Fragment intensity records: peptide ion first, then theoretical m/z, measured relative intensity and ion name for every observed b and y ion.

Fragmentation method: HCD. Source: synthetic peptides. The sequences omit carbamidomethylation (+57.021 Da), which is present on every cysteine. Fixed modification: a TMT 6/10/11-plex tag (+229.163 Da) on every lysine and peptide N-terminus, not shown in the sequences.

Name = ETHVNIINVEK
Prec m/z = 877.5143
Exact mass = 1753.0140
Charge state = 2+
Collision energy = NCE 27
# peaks
359.213; 43 b1 / 376.276; 100 y1 / 460.260; 38 b2 / 505.318; 44 y2 / 597.319; 50 b3 / 604.387; 24 y3 / 647.888; 9 y9++ / 696.388; 74 b4
698.411; 31 y10++ / 718.430; 51 y4 / 810.431; 85 b5 / 831.514; 72 y5 / 923.515; 45 b6 / 944.598; 71 y6 / 1036.599; 39 b7 / 1058.641; 67 y7
1157.709; 27 y8 / 1249.710; 28 b9 / 1294.768; 12 y9 / 1378.753; 27 b10
//

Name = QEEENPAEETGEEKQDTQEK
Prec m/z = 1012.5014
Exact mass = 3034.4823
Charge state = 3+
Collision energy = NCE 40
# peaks
358.229; 51 b1 / 376.276; 47 y1 / 487.271; 47 b2 / 505.318; 20 y2 / 616.314; 51 b3 / 633.377; 14 y3 / 667.888; 9 y7++ / 732.409; 5 y8++
734.425; 56 y4 / 745.357; 59 b4 / 796.930; 2 y9++ / 825.441; 5 y10++ / 849.452; 21 y5 / 859.399; 100 b5 / 875.965; 6 y11++ / 940.486; 4 y12++
956.452; 12 b6 / 977.510; 18 y6 / 1005.007; 3 y13++ / 1027.489; 16 b7 / 1029.997; 4 b14++ / 1040.526; 2 y14++ / 1089.052; 12 y15++ / 1146.074; 2 y16++
1151.540; 7 b16++ / 1156.532; 15 b8 / 1202.064; 2 b17++ / 1285.575; 9 b9 / 1330.614; 2 b19++ / 1334.768; 4 y7 / 1339.638; 3 y19++ / 1386.622; 3 b10
1463.811; 4 y8 / 1572.686; 3 b12 / 1649.875; 2 y10 / 1750.922; 3 y11
//

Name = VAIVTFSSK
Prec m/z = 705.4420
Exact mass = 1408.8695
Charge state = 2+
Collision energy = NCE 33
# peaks
329.239; 77 b1 / 376.276; 22 y1 / 400.276; 94 b2 / 463.308; 24 y2 / 513.360; 100 b3 / 550.340; 42 y3 / 612.428; 66 b4 / 697.408; 46 y4
713.476; 34 b5 / 798.456; 86 y5 / 860.544; 12 b6 / 897.524; 79 y6 / 947.576; 12 b7 / 1010.608; 38 y7 / 1034.608; 4 b8 / 1081.646; 73 y8
//

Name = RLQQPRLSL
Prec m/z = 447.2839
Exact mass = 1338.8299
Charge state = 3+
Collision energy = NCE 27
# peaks
132.102; 41 y1 / 193.639; 12 b1++ / 219.134; 53 y2 / 250.181; 11 b2++ / 293.190; 7 y5++ / 314.211; 16 b3++ / 378.240; 55 b4++ / 488.319; 6 y4
499.355; 12 b2 / 504.817; 9 b6++ / 585.372; 100 y5 / 713.430; 19 y6 / 841.489; 7 y7
//

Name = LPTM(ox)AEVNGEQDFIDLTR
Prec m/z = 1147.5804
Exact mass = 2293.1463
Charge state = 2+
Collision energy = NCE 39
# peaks
175.119; 29 y1 / 276.167; 10 y2 / 343.254; 100 b1 / 389.251; 73 y3 / 440.307; 4 b2 / 504.278; 9 y4 / 541.355; 7 b3 / 617.362; 5 y5
764.430; 52 y6 / 879.457; 5 y7 / 888.470; 4 b6 / 1007.516; 9 y8 / 1193.580; 9 y10 / 1307.623; 13 y11 / 1406.691; 8 y12 / 1535.734; 4 y13
1606.771; 4 y14
//

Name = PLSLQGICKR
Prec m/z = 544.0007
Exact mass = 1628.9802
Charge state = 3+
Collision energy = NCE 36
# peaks
175.119; 100 y1 / 266.692; 7 y2++ / 346.707; 4 y3++ / 403.249; 4 y4++ / 431.760; 11 y5++ / 440.307; 26 b2 / 495.789; 4 y6++ / 527.339; 63 b3
552.331; 11 y7++ / 595.847; 33 y8++ / 640.423; 37 b4 / 652.390; 30 y9++ / 692.407; 33 y3 / 728.442; 59 b9++ / 768.482; 19 b5 / 825.503; 52 b6
862.513; 30 y5 / 938.587; 11 b7 / 990.572; 15 y6 / 1103.656; 7 y7 / 1190.688; 11 y8 / 1303.772; 7 y9
//